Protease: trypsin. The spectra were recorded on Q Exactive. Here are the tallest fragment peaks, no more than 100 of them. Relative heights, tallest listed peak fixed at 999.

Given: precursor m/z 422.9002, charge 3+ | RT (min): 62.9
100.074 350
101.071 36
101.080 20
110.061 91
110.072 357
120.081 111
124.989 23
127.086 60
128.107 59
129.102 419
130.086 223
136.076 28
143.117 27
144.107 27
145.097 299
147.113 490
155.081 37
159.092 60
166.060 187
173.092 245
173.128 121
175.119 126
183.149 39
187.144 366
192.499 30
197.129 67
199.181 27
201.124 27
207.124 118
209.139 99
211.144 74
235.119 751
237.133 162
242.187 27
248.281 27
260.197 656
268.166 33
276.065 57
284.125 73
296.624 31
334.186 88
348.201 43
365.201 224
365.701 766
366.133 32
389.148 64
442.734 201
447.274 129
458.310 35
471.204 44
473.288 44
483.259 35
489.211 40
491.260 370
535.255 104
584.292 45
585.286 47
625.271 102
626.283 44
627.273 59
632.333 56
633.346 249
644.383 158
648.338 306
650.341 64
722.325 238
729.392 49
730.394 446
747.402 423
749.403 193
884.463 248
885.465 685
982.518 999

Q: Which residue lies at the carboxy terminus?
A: Lysine (K).

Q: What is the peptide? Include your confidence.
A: ATLPHVLC[Carbamidomethyl]DLK, probability 99%

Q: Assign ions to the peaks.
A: 110.072 [imm(H)]; 129.102 [y1-18]; 130.086 [y1-17]; 145.097 [a2]; 147.113 [y1]; 155.081 [b2-18]; 173.092 [b2]; 242.187 [y2-18]; 260.197 [y2]; 268.166 [b3-18]; 334.186 [internal PHV]; 348.201 [internal LPH]; 365.201 [y6-18^2]; 389.148 [internal LC[Carbamidomethyl]D]; 442.734 [y7^2]; 447.274 [internal LPHV]; 491.260 [y8^2]; 535.255 [y4]; 648.338 [y5]; 722.325 [internal PHVLC[Carbamidomethyl]D]; 729.392 [y6-18]; 747.402 [y6]; 884.463 [y7]